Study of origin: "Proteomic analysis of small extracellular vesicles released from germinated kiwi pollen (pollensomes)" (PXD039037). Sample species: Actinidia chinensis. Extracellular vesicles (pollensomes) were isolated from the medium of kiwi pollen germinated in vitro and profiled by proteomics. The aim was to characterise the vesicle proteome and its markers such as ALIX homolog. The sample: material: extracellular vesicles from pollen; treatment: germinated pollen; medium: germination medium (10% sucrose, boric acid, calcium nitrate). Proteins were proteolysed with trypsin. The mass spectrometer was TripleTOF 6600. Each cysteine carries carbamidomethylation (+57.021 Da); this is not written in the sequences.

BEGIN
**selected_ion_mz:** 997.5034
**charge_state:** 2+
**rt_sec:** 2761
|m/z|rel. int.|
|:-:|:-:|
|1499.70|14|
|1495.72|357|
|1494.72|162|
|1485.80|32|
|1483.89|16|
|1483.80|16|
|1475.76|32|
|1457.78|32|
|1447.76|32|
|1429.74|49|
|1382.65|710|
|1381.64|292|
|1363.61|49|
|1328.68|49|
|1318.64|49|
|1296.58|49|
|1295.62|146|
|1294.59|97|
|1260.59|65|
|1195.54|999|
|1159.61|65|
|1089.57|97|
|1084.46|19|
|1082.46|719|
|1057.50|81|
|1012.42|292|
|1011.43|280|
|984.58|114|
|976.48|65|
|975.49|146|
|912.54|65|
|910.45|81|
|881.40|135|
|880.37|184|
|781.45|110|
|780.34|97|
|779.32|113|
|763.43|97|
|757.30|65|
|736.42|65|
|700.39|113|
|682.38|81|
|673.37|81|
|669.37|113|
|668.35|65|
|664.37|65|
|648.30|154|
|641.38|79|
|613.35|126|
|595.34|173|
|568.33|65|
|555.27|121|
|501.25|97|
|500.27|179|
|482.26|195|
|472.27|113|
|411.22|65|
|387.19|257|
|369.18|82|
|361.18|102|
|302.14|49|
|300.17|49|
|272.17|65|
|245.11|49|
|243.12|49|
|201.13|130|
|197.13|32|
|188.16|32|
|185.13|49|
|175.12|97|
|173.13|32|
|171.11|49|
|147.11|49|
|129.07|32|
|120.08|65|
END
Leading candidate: SLADILSVLAMTMSAEGER
Chance of being right: 99%
Modified residues: none; Calculated mass: 1992.9860 Da; Explained intensity: 53%; Bonds covered: 13 of 18; Protein's organism: Actinidia chinensis; Observed mass: 1992.992 Da
Peak identities: 1195.54 = y11 | 1082.46 = y10 | 1381.64 = y13 | 1011.43 = y9 | 387.19 = b4 | 482.26 = b5-H2O | 880.37 = y8 | 500.27 = b5 | 595.34 = b6-H2O | 1494.72 = y14 | 648.30 = y6 | 201.13 = b2 | 613.35 = b6 | 472.27 = a5 | 700.39 = b7 | 779.32 = y7 | 781.45 = b8-H2O | 361.18 = y3 | 175.12 = y1 | 1294.59 = y12 | 369.18 = b4-H2O | 682.38 = b7-H2O | 912.54 = b9 | 1328.68 = b13-H2O | 1363.61 = y13-H2O | 173.13 = a2